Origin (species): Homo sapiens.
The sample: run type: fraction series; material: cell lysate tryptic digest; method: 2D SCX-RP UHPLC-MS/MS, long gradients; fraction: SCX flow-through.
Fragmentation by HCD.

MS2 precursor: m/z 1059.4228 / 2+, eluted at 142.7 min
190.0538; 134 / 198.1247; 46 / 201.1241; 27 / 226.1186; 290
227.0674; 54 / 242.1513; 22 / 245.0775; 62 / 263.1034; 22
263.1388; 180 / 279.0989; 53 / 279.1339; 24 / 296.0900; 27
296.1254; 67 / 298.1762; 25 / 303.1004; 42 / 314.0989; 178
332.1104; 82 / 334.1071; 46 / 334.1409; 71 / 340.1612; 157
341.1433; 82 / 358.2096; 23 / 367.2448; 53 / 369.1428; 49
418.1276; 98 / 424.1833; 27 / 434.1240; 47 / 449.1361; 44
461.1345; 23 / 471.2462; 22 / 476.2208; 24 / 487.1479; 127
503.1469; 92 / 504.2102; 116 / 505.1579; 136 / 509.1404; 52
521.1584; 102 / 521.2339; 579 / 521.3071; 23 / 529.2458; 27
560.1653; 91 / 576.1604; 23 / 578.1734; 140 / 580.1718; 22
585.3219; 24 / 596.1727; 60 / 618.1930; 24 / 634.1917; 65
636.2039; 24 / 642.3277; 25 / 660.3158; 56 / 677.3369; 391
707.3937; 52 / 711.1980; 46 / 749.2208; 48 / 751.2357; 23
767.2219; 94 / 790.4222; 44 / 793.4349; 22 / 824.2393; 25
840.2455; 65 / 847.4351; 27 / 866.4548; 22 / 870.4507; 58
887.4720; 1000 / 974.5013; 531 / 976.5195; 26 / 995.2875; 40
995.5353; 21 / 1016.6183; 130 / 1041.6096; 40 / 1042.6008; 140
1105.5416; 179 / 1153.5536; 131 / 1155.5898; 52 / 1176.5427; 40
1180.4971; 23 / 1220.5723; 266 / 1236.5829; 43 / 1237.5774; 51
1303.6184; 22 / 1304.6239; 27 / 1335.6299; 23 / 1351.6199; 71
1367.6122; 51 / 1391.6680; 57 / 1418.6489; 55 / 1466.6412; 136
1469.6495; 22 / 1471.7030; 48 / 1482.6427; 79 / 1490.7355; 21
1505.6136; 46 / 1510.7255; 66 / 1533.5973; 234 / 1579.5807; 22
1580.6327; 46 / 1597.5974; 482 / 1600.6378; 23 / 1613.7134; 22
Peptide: [+42.0106]-MEDSM[+15.9949]DMDMSPLRPQNY, probability 0.55; [+42.0106]-MEDSMDM[+15.9949]DMSPLRPQNY, probability 0.35; [+42.0106]-M[+15.9949]EDSMDMDMSPLRPQNY, probability 0.05
Localization is not certain.
Taxon: Homo sapiens | Measured neutral mass: 2116.831 Da
Identified fragments under the best match:
ion	m/z
y7+	887.4720
y4+	521.2339
y8+	974.5013
b13+	1597.5974
y5+	677.3369
internal PQ	226.1186
y10+	1220.5723
b13-CH4SO+	1533.5973
y9+	1105.5416
internal EDS-H2O	314.0989
internal PQN	340.1612
y12+	1466.6412
b4+	505.1579
b4-H2O+	487.1479
y4-NH3+	504.2102
b3+	418.1276
b6+	767.2219
internal EDS	332.1104
y11+	1351.6199
y2+	296.1254
b5-H2O+	634.1917
internal ED	245.0775
y7-NH3+	870.4507
y5-NH3+	660.3158
internal ED-H2O	227.0674
y2-NH3+	279.0989
internal PLR	367.2448
internal M[+15.9949]DMD	509.1404
internal PQ-CO	198.1247
internal DMS	334.1071
y6+	790.4222
b2+	303.1004
b8-H2O+	995.2875
y3+	424.1833
internal SPL	298.1762
b13-H2O+	1579.5807